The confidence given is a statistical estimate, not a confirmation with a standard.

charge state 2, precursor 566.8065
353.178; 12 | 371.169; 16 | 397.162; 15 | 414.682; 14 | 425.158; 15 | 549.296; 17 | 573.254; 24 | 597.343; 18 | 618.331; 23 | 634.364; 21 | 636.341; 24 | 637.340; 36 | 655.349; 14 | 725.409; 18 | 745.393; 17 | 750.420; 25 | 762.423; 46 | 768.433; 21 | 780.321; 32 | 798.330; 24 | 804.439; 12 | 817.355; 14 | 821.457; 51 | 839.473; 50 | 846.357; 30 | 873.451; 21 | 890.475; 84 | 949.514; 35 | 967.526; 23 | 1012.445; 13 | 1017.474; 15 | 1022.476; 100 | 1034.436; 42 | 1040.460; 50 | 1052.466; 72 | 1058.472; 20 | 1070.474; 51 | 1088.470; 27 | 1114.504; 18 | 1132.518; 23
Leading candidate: EIQQRLAQF
Match confidence: confident, 99%
PTMs: none
Intensity explained: 39%
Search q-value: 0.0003
Species: Homo sapiens
Order taken from the database: E1-I2
Ion assignments:
mz,ion
890.475,y7
821.457,b7-H2O
839.473,b7
762.423,y6
637.340,b5-H2O
949.514,b8-H2O
750.420,b6-H2O
967.526,b8
634.364,y5
768.433,b6
873.451,y7-NH3
745.393,y6-NH3
655.349,b5
353.178,b3-H2O

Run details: Taxon: Homo sapiens. Conditions of this sample: material: pleural effusion cells; clinical group: epithelioid malignant pleural mesothelioma; extract: HLA class I peptides (W6/32 immunoprecipitation). Measurement was carried out with no protease digestion. Data were collected on Bruker Daltonics timsTOF series.